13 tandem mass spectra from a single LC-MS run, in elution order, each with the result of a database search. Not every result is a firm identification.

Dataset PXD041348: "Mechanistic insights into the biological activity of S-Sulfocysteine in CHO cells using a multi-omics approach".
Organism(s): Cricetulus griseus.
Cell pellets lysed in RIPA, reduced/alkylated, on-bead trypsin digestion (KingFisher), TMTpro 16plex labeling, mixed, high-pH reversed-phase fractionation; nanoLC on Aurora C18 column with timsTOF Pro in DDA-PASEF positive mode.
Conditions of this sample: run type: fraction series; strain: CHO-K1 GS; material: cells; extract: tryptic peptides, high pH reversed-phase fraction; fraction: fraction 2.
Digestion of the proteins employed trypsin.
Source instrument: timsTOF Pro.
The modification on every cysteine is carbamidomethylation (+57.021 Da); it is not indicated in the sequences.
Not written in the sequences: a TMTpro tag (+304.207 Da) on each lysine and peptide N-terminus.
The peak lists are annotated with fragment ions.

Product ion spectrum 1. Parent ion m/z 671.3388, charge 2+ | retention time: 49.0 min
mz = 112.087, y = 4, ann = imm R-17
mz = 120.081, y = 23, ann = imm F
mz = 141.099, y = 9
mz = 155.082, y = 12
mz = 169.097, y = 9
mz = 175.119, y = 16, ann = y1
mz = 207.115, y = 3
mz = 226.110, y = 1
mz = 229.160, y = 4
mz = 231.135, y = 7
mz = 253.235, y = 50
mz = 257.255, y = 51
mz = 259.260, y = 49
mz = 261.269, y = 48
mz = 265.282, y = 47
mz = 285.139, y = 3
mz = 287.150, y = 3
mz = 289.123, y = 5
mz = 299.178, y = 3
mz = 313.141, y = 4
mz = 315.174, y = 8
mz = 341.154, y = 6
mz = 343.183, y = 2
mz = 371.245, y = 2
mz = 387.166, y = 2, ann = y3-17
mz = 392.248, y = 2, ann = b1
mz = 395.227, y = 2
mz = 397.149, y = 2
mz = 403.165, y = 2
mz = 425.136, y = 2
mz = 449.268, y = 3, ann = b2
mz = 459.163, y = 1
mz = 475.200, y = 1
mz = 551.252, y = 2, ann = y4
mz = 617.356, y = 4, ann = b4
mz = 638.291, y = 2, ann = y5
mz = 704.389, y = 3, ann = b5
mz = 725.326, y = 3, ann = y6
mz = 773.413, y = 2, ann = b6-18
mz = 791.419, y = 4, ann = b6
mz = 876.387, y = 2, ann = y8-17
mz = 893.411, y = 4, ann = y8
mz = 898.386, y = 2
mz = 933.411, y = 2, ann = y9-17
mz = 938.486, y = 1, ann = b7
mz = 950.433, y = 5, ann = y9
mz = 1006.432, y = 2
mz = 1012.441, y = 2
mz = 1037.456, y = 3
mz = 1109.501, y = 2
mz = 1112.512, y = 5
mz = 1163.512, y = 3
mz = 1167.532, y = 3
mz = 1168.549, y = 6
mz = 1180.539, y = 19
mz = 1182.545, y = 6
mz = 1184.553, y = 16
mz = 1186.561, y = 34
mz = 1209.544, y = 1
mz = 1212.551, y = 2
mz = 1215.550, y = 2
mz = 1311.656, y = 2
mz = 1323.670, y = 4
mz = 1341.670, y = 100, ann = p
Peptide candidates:
- SGPASSFNDR (90%)
Modified residues: only the fixed ones
Formula: C50[13C]7H89N15[15N]2O20
Calculated mass: 1340.6645 Da
Explained intensity: 29%

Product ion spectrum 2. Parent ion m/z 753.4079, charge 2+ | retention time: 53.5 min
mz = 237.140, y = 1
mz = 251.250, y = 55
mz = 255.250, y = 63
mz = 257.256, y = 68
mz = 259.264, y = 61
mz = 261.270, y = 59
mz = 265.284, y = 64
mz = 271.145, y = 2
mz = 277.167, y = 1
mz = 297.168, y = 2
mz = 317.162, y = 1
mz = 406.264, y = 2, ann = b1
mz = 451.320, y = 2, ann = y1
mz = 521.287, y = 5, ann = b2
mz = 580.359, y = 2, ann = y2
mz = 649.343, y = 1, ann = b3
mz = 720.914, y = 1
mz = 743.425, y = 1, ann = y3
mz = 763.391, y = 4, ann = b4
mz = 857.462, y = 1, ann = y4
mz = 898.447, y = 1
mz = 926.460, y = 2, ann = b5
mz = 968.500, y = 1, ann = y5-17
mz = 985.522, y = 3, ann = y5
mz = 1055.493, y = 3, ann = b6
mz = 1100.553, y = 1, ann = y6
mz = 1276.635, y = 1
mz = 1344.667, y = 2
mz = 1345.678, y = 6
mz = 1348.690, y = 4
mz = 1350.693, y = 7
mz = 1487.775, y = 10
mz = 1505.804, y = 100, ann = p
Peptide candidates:
- TDQNYEK (90%)
Modified residues: only the fixed ones
Formula: C53[13C]14H106N12[15N]4O22
Calculated mass: 1504.8019 Da
Explained intensity: 24%

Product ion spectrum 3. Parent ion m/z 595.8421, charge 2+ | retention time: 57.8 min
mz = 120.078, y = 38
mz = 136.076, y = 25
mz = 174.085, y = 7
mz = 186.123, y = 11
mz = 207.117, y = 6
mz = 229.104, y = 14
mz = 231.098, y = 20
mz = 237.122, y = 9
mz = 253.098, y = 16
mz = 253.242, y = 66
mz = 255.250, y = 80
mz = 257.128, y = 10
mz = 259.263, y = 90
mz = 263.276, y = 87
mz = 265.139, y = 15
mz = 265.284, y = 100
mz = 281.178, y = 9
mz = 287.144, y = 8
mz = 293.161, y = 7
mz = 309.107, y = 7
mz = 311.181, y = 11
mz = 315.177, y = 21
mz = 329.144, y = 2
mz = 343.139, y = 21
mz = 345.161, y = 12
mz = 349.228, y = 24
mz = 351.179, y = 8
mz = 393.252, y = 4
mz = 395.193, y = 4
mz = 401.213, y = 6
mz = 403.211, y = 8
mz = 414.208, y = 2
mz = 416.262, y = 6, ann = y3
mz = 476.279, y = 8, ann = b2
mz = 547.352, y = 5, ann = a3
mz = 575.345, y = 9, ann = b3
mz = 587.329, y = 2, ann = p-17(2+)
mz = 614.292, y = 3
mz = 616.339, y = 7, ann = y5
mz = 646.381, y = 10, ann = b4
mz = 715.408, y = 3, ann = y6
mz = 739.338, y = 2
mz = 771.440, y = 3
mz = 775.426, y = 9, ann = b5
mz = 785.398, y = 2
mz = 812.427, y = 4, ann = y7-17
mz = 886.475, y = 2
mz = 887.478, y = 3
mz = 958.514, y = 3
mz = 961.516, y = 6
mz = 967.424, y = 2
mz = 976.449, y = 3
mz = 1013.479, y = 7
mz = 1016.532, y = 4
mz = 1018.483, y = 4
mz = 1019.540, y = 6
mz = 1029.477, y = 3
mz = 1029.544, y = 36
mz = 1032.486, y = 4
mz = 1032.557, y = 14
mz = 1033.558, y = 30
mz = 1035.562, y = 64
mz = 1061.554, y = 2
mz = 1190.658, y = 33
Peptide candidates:
- GNVAEQLR (90%)
Modified residues: only the fixed ones
Formula: C44[13C]7H88N14[15N]2O16
Calculated mass: 1189.6740 Da
Explained intensity: 6%

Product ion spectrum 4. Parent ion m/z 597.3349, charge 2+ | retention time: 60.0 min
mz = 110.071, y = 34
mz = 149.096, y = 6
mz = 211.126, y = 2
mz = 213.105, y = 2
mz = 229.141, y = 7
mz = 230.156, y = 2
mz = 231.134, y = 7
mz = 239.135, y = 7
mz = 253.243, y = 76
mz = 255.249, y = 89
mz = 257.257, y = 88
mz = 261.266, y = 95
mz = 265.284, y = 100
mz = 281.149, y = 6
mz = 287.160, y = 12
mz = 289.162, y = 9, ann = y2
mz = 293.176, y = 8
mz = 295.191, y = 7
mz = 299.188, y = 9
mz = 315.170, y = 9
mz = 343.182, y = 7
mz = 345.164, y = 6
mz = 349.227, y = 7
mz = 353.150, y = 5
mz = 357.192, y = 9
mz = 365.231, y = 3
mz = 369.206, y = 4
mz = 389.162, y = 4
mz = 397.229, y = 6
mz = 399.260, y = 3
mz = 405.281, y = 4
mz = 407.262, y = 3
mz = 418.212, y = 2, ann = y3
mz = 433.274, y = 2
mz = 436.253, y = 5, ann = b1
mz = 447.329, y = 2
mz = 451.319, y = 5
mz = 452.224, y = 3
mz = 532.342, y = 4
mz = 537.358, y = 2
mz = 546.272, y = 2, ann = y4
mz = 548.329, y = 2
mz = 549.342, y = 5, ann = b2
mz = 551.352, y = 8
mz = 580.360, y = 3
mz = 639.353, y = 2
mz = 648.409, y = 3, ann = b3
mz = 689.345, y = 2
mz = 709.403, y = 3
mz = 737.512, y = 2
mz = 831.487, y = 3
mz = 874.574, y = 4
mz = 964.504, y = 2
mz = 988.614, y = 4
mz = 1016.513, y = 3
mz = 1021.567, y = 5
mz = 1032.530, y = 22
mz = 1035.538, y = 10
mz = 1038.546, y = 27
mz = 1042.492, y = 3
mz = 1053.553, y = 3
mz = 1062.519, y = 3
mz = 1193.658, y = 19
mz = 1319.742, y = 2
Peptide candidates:
- MIVQENR (90%)
Modified residues: only the fixed ones
Formula: C44[13C]7H89N13[15N]2O15S
Calculated mass: 1192.6559 Da
Explained intensity: 3%

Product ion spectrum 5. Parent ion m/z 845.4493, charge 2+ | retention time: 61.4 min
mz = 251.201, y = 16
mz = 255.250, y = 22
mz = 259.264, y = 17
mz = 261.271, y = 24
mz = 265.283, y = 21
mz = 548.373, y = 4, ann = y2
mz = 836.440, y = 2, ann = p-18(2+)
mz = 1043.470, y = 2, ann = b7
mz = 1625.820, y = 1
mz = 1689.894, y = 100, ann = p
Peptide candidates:
- DCSTSTSVPK (60%)

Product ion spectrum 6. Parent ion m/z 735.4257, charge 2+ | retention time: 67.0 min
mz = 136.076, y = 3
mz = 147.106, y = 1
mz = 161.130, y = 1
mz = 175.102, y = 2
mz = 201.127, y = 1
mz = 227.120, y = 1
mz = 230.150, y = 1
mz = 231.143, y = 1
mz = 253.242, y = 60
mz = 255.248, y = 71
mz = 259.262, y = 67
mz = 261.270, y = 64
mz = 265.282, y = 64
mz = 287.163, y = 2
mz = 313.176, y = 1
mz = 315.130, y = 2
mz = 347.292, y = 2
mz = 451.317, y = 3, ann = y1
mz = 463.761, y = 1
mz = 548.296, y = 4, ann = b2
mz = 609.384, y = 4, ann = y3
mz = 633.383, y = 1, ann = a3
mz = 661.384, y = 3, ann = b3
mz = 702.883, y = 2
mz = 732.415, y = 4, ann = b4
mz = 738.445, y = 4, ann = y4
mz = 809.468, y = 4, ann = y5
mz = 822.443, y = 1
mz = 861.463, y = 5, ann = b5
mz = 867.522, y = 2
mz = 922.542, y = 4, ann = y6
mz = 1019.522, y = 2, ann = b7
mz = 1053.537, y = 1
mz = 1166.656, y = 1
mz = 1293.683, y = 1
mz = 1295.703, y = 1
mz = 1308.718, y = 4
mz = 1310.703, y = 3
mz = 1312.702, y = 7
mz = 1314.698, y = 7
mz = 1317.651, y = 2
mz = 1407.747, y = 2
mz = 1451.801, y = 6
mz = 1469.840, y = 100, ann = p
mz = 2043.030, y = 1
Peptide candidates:
- QDLAESAK (90%)
Modified residues: only the fixed ones
Formula: C51[13C]14H110N12[15N]4O21
Calculated mass: 1468.8383 Da
Explained intensity: 26%

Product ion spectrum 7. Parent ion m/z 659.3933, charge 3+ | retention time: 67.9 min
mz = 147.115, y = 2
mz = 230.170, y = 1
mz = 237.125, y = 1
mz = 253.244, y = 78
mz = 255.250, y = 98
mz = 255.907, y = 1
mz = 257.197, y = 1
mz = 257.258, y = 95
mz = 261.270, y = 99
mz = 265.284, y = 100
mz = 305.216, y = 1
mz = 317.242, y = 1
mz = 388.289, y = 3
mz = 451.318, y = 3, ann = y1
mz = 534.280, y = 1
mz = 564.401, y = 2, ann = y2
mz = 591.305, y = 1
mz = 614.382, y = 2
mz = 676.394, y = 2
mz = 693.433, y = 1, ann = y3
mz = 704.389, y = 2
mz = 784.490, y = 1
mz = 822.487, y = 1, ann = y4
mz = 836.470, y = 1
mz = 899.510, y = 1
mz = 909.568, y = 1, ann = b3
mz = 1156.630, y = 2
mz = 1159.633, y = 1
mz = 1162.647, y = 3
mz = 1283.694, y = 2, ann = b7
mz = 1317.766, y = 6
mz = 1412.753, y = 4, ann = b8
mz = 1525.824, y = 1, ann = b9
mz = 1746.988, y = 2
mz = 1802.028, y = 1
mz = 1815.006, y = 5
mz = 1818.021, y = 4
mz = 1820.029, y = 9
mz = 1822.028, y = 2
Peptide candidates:
- KGDSSAEELK (75%)
- KSQAMEELK (15%)

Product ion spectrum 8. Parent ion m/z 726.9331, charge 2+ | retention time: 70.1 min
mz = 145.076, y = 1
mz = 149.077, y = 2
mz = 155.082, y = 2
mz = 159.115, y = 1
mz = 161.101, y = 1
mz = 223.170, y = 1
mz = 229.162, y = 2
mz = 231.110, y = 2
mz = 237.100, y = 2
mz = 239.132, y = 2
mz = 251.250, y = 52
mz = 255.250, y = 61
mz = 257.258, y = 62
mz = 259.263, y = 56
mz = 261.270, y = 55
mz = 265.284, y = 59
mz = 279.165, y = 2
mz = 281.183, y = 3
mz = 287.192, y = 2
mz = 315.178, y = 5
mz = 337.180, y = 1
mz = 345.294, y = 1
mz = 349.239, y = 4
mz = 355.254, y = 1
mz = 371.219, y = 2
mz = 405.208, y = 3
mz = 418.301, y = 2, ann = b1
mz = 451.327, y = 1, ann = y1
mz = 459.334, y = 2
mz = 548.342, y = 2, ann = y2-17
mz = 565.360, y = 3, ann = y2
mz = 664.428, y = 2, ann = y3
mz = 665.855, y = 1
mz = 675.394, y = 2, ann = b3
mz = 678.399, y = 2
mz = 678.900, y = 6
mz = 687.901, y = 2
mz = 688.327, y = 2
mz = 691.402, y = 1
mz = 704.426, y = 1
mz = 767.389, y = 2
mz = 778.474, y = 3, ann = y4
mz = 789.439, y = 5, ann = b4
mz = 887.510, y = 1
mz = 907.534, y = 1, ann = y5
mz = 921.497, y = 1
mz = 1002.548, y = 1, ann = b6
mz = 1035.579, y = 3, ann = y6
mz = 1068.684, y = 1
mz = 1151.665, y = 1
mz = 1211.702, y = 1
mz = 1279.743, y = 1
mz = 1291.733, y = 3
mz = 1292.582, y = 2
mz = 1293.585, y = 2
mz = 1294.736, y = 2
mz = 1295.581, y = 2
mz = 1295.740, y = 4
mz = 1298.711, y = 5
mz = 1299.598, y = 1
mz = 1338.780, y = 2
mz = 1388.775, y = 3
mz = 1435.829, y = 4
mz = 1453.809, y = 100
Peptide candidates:
- LQENVNK (90%)
Modified residues: only the fixed ones
Formula: C51[13C]14H111N13[15N]4O19
Calculated mass: 1451.8593 Da
Explained intensity: 4%

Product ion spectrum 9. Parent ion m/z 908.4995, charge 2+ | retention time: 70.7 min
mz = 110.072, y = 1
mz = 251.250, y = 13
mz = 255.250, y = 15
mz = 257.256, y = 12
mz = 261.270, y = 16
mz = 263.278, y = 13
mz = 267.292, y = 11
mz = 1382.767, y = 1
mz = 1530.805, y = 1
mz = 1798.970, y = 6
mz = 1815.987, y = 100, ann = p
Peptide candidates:
- SSVNQETLSDK (60%)

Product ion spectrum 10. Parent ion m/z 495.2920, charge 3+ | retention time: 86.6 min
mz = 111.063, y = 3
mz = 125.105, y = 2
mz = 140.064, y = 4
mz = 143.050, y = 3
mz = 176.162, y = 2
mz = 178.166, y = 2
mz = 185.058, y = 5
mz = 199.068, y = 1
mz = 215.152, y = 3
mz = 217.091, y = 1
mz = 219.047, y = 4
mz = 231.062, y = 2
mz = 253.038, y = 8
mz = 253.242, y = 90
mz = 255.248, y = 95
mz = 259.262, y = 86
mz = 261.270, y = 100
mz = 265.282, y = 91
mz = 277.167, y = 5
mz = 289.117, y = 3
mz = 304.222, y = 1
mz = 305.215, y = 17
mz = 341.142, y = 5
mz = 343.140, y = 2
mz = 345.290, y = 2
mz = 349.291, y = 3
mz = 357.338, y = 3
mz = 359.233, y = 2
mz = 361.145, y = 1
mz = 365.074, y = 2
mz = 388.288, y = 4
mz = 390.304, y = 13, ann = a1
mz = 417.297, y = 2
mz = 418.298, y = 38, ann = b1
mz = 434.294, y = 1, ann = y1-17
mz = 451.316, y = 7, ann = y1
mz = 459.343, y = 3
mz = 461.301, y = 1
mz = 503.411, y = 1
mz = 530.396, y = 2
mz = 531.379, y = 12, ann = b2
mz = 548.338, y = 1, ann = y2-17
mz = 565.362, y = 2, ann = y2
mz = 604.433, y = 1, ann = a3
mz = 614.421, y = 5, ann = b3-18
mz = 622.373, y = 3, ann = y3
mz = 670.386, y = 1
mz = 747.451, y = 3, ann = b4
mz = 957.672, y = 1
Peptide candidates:
- LLTDDGNK (90%)
Modified residues: only the fixed ones
Formula: C52[13C]14H112N12[15N]4O21
Calculated mass: 1482.8539 Da
Explained intensity: 13%

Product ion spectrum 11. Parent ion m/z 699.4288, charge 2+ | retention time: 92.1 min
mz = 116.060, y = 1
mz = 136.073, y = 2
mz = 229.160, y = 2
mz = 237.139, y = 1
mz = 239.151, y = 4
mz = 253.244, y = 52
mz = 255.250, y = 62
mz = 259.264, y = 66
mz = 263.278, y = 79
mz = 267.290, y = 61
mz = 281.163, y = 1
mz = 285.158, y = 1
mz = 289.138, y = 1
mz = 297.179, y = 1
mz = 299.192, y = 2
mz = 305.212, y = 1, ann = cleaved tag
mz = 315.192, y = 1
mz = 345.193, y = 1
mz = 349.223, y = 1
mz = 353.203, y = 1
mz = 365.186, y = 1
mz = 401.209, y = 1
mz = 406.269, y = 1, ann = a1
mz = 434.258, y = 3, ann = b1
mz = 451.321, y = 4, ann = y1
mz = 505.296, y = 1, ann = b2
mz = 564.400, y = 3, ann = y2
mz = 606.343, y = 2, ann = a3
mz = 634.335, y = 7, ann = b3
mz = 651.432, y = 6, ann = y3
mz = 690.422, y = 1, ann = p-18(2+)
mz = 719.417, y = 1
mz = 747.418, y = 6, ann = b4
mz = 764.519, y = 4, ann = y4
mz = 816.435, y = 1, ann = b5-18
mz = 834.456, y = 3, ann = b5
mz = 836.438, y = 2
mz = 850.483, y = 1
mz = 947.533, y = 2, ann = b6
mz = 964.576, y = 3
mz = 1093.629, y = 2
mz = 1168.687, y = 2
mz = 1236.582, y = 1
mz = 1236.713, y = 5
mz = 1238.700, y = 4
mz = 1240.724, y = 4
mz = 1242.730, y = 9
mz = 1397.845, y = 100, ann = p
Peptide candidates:
- EAELSLK (90%)
Modified residues: only the fixed ones
Formula: C50[13C]14H110N10[15N]4O19
Calculated mass: 1396.8423 Da
Explained intensity: 28%

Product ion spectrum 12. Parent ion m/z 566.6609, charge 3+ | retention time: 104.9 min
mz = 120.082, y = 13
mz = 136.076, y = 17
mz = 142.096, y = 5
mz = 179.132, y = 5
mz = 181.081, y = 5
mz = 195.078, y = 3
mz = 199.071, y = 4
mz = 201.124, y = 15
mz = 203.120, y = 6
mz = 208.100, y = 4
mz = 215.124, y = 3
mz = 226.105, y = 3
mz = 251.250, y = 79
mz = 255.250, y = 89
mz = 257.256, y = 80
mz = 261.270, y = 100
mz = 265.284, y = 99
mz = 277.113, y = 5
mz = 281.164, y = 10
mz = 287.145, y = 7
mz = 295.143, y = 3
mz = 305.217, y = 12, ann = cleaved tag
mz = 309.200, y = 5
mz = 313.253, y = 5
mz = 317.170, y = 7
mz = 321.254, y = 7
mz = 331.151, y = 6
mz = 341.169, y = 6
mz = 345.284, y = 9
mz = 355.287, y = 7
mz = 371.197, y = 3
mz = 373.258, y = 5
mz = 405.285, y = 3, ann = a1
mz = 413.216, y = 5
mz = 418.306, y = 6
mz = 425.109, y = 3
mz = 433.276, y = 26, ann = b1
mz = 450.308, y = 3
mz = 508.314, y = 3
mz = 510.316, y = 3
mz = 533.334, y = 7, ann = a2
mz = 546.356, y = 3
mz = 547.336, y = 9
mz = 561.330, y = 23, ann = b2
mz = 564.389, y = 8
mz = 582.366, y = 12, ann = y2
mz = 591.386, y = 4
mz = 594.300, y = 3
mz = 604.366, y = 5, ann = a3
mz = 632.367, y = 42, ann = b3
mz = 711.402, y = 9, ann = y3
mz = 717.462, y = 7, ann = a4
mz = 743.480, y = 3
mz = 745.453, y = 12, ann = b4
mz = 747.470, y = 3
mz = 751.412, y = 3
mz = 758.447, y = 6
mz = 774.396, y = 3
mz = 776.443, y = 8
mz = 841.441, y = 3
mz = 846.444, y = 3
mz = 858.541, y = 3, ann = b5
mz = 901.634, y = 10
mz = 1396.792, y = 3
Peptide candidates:
- QQAILEEMK (99%)
Modified residues: only the fixed ones
Formula: C62[13C]14H130N14[15N]4O22S
Calculated mass: 1696.9679 Da
Explained intensity: 18%

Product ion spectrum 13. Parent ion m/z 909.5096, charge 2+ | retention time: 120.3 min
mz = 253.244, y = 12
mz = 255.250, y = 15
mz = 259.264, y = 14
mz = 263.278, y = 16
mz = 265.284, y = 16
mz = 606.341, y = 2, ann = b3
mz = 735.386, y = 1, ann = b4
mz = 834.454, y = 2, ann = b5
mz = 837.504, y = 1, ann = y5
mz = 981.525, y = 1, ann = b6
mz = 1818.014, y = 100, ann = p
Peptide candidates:
- SVDEVFGEVTK (90%)
Modified residues: only the fixed ones
Formula: C69[13C]14H134N14[15N]4O26
Calculated mass: 1817.0068 Da
Explained intensity: 59%